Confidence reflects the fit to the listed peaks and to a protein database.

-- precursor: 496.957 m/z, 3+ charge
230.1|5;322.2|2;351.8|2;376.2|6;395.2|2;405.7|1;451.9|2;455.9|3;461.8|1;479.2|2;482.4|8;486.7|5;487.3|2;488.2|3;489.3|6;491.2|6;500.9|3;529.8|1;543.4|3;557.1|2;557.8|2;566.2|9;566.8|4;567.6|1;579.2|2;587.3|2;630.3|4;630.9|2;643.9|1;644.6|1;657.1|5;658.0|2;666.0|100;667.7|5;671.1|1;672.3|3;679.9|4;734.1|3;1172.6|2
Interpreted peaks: y1 +K[+229.1629] at 376.2; y2 +L at 489.3; y8 at 1172.6; b7^2 at 500.9; prec-H2O^3 at 491.2
Candidate: [+229.1629]-SNTFVAELK[+229.1629] + a sodium ion in place of a proton (+21.982 Da) (site open), 0.40

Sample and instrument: The sample was taken from Escherichia coli. Sample details: strain: DH5-alpha; material: cell lysate digest; medium: LB broth. Proteins were cut into peptides with trypsin. Data were collected with CID fragmentation on Orbitrap Fusion. Low-resolution MS/MS; allow 0.5 m/z on fragment masses.